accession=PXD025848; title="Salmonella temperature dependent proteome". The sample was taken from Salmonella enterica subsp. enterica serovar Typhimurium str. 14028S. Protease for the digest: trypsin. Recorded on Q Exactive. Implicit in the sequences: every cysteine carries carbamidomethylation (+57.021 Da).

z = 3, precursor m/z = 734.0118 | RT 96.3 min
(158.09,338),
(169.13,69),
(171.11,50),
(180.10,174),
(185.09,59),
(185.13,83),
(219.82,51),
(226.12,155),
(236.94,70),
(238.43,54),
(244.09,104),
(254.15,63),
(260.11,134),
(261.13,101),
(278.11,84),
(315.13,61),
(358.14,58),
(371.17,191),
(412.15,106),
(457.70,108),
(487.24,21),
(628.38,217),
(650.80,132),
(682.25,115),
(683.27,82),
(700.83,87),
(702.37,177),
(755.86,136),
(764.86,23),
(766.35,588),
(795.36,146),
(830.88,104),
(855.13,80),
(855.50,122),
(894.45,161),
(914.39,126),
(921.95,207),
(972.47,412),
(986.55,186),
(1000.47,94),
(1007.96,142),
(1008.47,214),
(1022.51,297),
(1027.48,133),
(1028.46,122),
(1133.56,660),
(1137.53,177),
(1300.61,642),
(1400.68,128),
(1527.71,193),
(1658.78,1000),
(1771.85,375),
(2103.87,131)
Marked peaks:
1658.78  y14
1300.61  y11
766.35  y6
1771.85  y15
158.09  a2
1022.51  y9
921.95  y16++
1527.71  y13
1137.53  y10
894.45  y7
1007.96  y18++
755.86  y13-NH3++
260.11  internal-MQ
650.80  y11++
412.15  b5-NH3
244.09  internal-AGD
185.13  internal-AI
315.13  internal-AGDA
358.14  b4
Putative peptide: NAGDAIMQVYDGAKPMEYAR (confidence 99%)
Chemical formula: C94H146N26O31S2
Calculated mass: 2199.0089 Da
Precursor error: +2.1 ppm
Matched intensity: 52%
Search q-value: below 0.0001